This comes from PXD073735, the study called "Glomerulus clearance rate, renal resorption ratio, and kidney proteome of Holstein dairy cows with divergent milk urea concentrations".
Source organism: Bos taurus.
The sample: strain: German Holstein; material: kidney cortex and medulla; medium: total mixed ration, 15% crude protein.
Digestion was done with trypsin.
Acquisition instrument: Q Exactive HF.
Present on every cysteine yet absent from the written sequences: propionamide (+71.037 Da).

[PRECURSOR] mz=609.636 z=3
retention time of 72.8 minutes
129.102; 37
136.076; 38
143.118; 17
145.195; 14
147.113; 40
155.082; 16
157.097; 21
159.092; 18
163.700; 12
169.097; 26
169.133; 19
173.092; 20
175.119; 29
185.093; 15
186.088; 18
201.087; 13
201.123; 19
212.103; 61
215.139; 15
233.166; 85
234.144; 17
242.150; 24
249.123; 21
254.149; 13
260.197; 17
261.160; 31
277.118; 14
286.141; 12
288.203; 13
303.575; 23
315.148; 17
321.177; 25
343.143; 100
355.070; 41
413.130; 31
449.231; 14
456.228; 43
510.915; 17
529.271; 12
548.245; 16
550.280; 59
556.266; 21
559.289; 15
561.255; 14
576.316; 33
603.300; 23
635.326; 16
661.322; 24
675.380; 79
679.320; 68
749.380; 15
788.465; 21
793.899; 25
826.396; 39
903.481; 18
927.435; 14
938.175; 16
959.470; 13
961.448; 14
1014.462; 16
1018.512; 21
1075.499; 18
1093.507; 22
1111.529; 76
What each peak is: 147.113 y1, 234.144 y2, 321.177 y3, 449.231 y4, 550.280 y5, 679.320 y6, 826.396 y7, 927.435 y8, 1014.462 y9, 1111.529 y10, 556.266 y10²⁺, 261.160 b2, 603.300 b5, 129.102 y1-H2O, 661.322 y6-H2O, 1093.507 y10-H2O, 233.166 a2, 286.141 internal PST, 343.143 internal PNM, 456.228 internal PNML
What it could be: {"LFPNMLPSTFETQSSK": "99%"}
Mods: none
Monoisotopic mass: 1825.8920 Da
Matched intensity: 45%
Backbone bonds with an ion: 12 of 15
From protein: Mitochondrial proton/calcium exchanger protein (LETM1, Q0VCA3)
Protein positions: 217-232
Taxon: Bos taurus
Residues the ladder does not order: L1-F2, P3-M5